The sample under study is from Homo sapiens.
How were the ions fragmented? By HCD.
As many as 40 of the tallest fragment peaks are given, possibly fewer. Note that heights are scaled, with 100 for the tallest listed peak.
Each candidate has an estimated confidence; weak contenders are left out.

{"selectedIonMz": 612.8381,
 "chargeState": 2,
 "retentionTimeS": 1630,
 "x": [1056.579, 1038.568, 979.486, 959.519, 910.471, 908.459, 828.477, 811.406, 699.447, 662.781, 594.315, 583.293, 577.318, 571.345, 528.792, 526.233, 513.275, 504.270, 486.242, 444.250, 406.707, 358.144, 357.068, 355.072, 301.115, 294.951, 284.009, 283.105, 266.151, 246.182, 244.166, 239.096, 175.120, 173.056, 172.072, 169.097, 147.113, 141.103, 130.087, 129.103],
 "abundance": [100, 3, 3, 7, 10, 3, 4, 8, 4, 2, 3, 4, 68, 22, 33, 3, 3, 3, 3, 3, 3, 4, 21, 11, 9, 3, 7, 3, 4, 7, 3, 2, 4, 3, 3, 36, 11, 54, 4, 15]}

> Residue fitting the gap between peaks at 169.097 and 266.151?
The separation is 97.054, consistent with proline (P) at residue mass 97.053.

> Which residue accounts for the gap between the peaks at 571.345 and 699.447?
Taking the difference yields 128.102, in agreement with lysine (K), residue mass 128.095.

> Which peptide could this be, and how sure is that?
APPMEKPEVVK (confidence 99%)

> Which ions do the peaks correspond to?
147.11 y1
246.18 y2
571.35 y5
699.45 y6
828.48 y7
959.52 y8
1056.58 y9
528.79 y9++
577.32 y10++
169.10 b2
266.15 b3
526.23 b5
979.49 b9
129.10 y1-H2O
130.09 y1-NH3
1038.57 y9-H2O
141.10 a2
358.14 PME internal
486.24 PMEK internal
583.29 PPMEK internal

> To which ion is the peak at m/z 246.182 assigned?
The ion y2 accounts for m/z 246.182: the last 2 residues (VK), charge 1+.